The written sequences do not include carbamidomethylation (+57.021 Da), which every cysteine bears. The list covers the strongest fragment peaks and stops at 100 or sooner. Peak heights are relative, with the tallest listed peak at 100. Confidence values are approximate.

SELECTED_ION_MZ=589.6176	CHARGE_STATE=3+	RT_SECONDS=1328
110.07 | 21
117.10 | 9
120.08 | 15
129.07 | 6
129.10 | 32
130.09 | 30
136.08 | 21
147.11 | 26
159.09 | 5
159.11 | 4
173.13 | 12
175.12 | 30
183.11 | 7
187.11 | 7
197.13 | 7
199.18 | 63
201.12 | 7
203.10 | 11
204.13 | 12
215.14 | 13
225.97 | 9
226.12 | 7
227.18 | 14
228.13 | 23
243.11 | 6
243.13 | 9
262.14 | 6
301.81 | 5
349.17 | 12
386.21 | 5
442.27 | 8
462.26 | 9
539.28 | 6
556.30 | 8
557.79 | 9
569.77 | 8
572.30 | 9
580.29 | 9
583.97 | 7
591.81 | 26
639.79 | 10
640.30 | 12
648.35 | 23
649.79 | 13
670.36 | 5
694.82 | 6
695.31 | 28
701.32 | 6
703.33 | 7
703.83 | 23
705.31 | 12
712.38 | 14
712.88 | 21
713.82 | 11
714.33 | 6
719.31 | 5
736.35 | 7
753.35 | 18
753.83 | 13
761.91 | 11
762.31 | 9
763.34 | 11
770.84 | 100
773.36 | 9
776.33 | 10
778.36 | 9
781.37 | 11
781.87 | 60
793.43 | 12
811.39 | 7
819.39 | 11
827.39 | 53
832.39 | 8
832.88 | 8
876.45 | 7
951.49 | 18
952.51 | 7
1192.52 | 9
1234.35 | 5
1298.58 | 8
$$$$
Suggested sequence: ILNQCFDREELSDK (almost certain)
Formula: C74H119N21O27S | Calculated mass: 1765.8305 Da | Precursor error: +0.3 ppm | Stretches of unproven order: F6-D7, R8-E10
What each peak is:
m/z 120.08: immonium F
m/z 129.10: y1-H2O
m/z 130.09: y1-NH3
m/z 147.11: y1
m/z 199.18: a2
m/z 227.18: b2
m/z 262.14: y2
m/z 349.17: y3
m/z 462.26: y4
m/z 569.77: y9²⁺
m/z 649.79: y10²⁺
m/z 705.31: y11-NH3²⁺
m/z 713.82: y11²⁺
m/z 753.35: b12²⁺
m/z 770.84: y12²⁺
m/z 827.39: y13²⁺
m/z 876.45: y7
m/z 1298.58: y10

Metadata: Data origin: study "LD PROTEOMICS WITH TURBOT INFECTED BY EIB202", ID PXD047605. Derived from Scophthalmus maximus. Liver homogenised in sucrose buffer, lipid droplets purified by ultracentrifugation and washing, proteins extracted; 4D label-free LC-MS/MS on Q Exactive HF. Proteins were digested with trypsin. Instrument: Q Exactive HF; fragmentation: HCD.